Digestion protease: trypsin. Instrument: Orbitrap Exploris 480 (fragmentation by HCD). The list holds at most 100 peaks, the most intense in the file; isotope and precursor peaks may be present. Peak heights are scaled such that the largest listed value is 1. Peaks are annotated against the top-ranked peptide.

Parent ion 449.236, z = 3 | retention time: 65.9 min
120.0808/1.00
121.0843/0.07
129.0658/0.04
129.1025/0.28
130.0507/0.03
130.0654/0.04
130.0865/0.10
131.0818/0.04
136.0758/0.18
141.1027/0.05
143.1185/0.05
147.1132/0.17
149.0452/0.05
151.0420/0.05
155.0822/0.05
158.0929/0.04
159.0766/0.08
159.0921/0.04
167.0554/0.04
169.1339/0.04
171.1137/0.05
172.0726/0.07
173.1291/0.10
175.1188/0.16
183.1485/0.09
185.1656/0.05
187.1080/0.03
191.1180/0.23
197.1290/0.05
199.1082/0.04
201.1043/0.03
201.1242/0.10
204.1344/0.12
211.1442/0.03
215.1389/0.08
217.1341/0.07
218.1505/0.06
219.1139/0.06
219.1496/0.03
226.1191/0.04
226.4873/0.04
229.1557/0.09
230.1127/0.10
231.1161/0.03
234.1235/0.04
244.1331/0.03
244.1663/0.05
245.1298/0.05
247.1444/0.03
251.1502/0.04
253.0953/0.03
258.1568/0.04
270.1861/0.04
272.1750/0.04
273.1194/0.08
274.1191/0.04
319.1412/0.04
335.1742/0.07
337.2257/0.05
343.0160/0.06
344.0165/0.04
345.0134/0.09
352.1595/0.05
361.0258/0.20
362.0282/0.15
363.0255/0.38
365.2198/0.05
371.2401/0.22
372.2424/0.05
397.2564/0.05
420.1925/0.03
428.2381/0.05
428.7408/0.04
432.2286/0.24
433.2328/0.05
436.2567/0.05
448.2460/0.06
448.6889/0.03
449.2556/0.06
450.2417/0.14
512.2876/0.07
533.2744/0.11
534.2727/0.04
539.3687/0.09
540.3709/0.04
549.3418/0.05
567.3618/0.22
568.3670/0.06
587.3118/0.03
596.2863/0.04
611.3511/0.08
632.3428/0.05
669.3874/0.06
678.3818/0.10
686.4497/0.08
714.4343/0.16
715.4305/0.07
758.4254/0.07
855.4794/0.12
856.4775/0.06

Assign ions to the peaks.
| m/z | ion |
|---|---|
| 147.1132 | y1 |
| 397.2564 | y3 |
| 512.2876 | y4 |
| 611.3511 | y5 |
| 758.4254 | y6 |
| 855.4794 | y7 |
| 428.2381 | y7²⁺ |
| 159.0766 | b2 |
| 273.1194 | b3 |
| 420.1925 | b4 |
| 129.1025 | y1-H2O |
| 130.0865 | y1-NH3 |
| 131.0818 | a2 |
| 319.1412 | int(GNF) |
| 352.1595 | int(VDH) |
| 596.2863 | int(PFVDH) |
| 120.0808 | immonium F |
| 121.0843 | immonium F+i |
| 428.7408 | y7²⁺+i |
| 856.4775 | y7+i |

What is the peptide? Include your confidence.
TGNFAPFVDHLK
Confidence: 99%

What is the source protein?
rRNA-processing protein utp21 (UTP21, A0ABP0B1C4, Sporothrix eucalyptigena), residues 1048 to 1059.

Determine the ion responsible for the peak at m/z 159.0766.
m/z 159.0766 is due to b2, that is, the first 2 residues (TG), charge 1+.

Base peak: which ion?
m/z 120.0808 is labelled immonium F, which refers to the immonium ion of phenylalanine.